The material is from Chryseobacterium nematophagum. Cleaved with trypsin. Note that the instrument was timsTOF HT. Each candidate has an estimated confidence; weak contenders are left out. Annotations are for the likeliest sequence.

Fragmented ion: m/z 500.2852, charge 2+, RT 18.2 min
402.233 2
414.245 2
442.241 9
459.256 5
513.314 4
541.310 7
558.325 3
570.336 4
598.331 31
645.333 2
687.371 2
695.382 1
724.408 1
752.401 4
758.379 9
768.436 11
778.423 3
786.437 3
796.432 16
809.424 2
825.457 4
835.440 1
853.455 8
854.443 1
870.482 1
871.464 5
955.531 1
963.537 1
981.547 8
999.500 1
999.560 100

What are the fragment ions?
- 999.560: precursor
- 598.331: b6
- 796.432: b8
- 768.436: a8
- 442.241: b4
- 853.455: b9
- 541.310: b5
- 459.256: y5
- 825.457: a9
- 513.314: a5
- 570.336: a6
- 558.325: y6
- 786.437: y8
- 778.423: b8-H2O
- 402.233: y4
- 414.245: a4
- 687.371: y7
- 695.382: b7
- 835.440: b9-H2O

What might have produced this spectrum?
GRVEVGPTGK
Assignment confidence: 0.99

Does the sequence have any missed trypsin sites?
The missed-cleavage count is 1, with no cut after R2.

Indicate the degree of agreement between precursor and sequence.
Taking 500.2827 as the calculated m/z, the error equals +5.0 ppm.